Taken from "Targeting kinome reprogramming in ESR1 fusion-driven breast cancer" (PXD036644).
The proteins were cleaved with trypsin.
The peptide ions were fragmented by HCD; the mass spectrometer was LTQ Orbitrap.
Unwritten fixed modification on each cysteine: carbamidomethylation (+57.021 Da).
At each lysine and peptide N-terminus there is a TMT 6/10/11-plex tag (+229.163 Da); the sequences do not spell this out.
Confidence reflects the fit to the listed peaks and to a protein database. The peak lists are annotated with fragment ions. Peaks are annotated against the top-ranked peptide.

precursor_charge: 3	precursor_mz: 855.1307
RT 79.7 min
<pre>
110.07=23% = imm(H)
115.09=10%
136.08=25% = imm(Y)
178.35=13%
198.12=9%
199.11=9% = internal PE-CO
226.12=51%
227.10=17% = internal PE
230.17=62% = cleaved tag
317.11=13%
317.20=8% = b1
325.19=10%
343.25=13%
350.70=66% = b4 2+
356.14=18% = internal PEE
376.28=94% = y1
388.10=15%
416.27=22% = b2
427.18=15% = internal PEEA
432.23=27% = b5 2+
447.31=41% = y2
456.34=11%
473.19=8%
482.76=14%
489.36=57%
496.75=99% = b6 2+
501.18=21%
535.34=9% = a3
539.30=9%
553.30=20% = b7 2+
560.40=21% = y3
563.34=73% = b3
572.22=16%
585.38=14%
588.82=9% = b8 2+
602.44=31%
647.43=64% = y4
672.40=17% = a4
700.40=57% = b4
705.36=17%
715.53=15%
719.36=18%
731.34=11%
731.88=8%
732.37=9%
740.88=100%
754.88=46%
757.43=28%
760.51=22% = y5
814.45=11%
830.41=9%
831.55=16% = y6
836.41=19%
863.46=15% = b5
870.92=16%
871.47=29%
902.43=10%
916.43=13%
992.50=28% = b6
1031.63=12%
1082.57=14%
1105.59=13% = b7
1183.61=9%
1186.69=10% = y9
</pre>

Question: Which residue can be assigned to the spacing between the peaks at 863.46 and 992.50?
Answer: Observed difference: 129.04. Matching residue: glutamate (E). Residue mass: 129.04.

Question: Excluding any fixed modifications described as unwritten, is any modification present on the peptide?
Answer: No reportable modification.

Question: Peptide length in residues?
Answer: Peptide length = 19 residues.

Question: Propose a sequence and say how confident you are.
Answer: SVFHYEIANSPEEAISLAK [high]

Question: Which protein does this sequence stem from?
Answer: 14-3-3 protein sigma (SFN, P31947, Homo sapiens), residues 177 to 195 (not unique: other genes encoding it, 1).

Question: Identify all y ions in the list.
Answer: y1, y2, y3, y4, y5, y6 and y9.

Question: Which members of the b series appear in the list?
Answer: b1, b2, b3, b4, b5, b6, b7 and b8.

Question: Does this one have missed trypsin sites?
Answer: Zero missed sites.